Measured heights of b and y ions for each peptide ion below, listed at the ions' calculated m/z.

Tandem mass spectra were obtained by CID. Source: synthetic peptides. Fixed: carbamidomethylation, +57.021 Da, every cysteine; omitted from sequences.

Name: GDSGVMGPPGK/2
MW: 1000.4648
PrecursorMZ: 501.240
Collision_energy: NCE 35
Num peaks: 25
147.113 1 y1
173.056 3 b2
204.134 2 y2
228.134 2 y5^2+
260.088 3 b3
293.655 1 y6^2+
301.187 8 y3
317.109 3 b4
343.189 1 y7^2+
371.699 3 y8^2+
398.240 80 y4
415.215 26 y9^2+
416.178 43 b5
455.261 74 y5
472.729 6 y10^2+
547.218 42 b6
586.302 100 y6
604.240 42 b7
685.370 9 y7
701.292 4 b8
742.392 9 y8
798.345 4 b9
829.424 7 y9
855.367 4 b10
944.451 1 y10

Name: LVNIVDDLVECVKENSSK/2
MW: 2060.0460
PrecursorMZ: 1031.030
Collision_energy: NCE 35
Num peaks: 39
321.177 4 y3
327.203 16 b3
435.220 16 y4
440.287 27 b4
539.355 17 b5
564.262 33 y5
590.287 27 y10^2+
646.829 8 y11^2+
654.382 19 b6
692.357 47 y6
704.343 14 y12^2+
749.403 8 b13^2+
761.856 20 y13^2+
769.409 37 b7
791.426 22 y7
811.391 17 y14^2+
867.933 35 y15^2+
870.945 7 b15^2+
882.493 43 b8
914.461 16 b16^2+
924.954 82 y16^2+
951.456 74 y8
974.488 39 y17^2+
981.562 54 b9
1080.499 100 y9
1110.604 24 b10
1179.567 80 y10
1270.635 13 b11
1292.651 55 y11
1369.703 16 b12
1407.678 62 y12
1522.705 92 y13
1621.774 56 y14
1626.841 16 b14
1734.858 5 y15
1740.884 14 b15
1827.916 6 b16
1848.901 3 y16
1914.948 8 b17

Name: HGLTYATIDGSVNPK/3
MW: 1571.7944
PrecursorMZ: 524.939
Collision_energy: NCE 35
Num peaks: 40
195.088 1 b2
205.113 1 b4^2+
229.142 9 y4^2+
244.166 10 y2
272.658 1 y5^2+
286.645 1 b5^2+
301.169 1 y6^2+
308.172 1 b3
322.164 2 b6^2+
358.208 23 y3
358.682 23 y7^2+
372.687 17 b7^2+
409.219 2 b4
415.224 22 y8^2+
429.229 43 b8^2+
457.277 18 y4
465.748 8 y9^2+
486.743 26 b9^2+
501.267 2 y10^2+
515.254 15 b10^2+
544.309 10 y5
558.770 18 b11^2+
572.283 7 b5
601.330 54 y6
608.304 12 b12^2+
633.322 1 y12^2+
643.320 24 b6
665.325 20 b13^2+
713.852 2 b14^2+
716.357 100 y7
718.375 3 y14^2+
744.367 38 b7
829.441 7 y8
857.452 4 b8
930.489 1 y9
972.479 1 b9
1001.526 1 y10
1029.500 1 b10
1116.532 1 b11
1215.600 1 b12

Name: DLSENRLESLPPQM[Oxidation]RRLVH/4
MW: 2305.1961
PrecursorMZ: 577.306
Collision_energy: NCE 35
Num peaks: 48
175.448 1 y4^3+
229.118 3 b2
255.145 1 y2
276.494 1 y6^3+
316.150 1 b3
319.180 1 y7^3+
340.719 1 y5^2+
351.531 1 y8^3+
358.172 1 b6^2+
368.229 1 y3
383.882 2 y9^3+
414.714 1 b7^2+
421.577 1 y10^3+
445.193 1 b4
450.587 1 y11^3+
478.266 1 y7^2+
479.235 2 b8^2+
493.601 1 y12^3+
522.751 1 b9^2+
524.330 1 y4
526.793 1 y8^2+
531.296 1 y13^3+
559.236 1 b5
583.330 1 y14^3+
594.965 1 b15^3+
621.344 5 y15^3+
627.820 1 b11^2+
631.861 1 y10^2+
646.999 1 b16^3+
675.377 4 y11^2+
676.346 5 b12^2+
680.431 1 y5
693.369 100 y17^3+
715.337 1 b6
717.716 2 b18^3+
739.898 3 y12^2+
740.376 2 b13^2+
796.440 1 y13^2+
827.467 1 y6
828.421 1 b7
874.491 1 y14^2+
931.513 1 y15^2+
955.525 1 y7
957.464 1 b8
1026.536 1 b17^2+
1039.550 1 y17^2+
1044.496 1 b9
1157.580 1 b10

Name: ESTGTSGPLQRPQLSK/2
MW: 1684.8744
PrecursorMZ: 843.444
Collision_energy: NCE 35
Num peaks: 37
318.130 1 b3
347.229 15 y3
375.151 5 b4
475.287 3 y4
476.199 4 b5
485.296 5 y8^2+
533.822 9 y9^2+
562.333 18 y10^2+
563.231 4 b6
572.340 66 y5
605.849 23 y11^2+
606.304 10 b12^2+
620.252 9 b7
656.373 19 y12^2+
670.334 10 b13^2+
684.883 37 y13^2+
717.305 14 b8
726.876 36 b14^2+
728.441 100 y6
735.407 88 y14^2+
770.392 31 b15^2+
830.389 5 b9
856.500 38 y7
958.448 8 b10
969.584 9 y8
1066.637 79 y9
1114.549 82 b11
1123.658 81 y10
1210.690 70 y11
1211.601 28 b12
1311.738 9 y12
1339.660 16 b13
1368.759 11 y13
1452.744 38 b14
1469.807 3 y14
1539.776 10 b15
1556.839 1 y15

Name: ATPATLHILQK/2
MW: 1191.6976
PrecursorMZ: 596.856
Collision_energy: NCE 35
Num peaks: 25
173.092 1 b2
270.145 1 b3
275.171 1 y2
319.703 1 y5^2+
341.182 1 b4
376.245 1 y6^2+
388.255 2 y3
403.232 1 b8^2+
426.769 1 y7^2+
442.230 1 b5
462.287 1 y8^2+
510.814 100 y9^2+
523.803 1 b10^2+
555.314 2 b6
561.338 2 y10^2+
638.398 5 y5
692.373 1 b7
751.482 2 y6
805.457 1 b8
852.530 3 y7
918.541 1 b9
923.567 2 y8
1020.620 5 y9
1046.599 2 b10
1121.668 1 y10

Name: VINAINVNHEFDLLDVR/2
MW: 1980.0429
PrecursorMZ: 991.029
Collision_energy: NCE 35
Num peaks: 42
274.187 1 y2
327.203 10 b3
389.214 11 y3
398.240 24 b4
488.272 1 b9^2+
502.298 8 y4
511.324 7 b5
552.793 1 b10^2+
572.293 1 y9^2+
615.382 82 y5
625.367 6 b6
626.328 3 b11^2+
678.849 2 y11^2+
683.841 2 b12^2+
724.435 16 b7
730.409 20 y6
735.870 11 y12^2+
740.383 1 b13^2+
792.412 19 y13^2+
796.925 1 b14^2+
827.931 23 y14^2+
838.478 4 b8
854.439 1 b15^2+
877.478 45 y7
903.973 1 b16^2+
941.495 12 y16^2+
975.537 17 b9
1006.520 35 y8
1104.580 24 b10
1143.579 52 y9
1251.648 13 b11
1257.622 100 y10
1356.691 33 y11
1366.675 61 b12
1470.734 77 y12
1479.759 12 b13
1583.818 13 y13
1592.843 14 b14
1654.855 3 y14
1707.870 74 b15
1768.898 3 y15
1806.938 8 b16

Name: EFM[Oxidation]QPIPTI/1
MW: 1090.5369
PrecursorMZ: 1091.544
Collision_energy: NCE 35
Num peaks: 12
330.202 5 y3
424.154 2 b3
443.286 1 y4
540.339 17 y5
552.212 7 b4
649.265 3 b5
668.398 3 y6
762.349 100 b6
815.433 4 y7
859.402 2 b7
960.450 22 b8
962.502 1 y8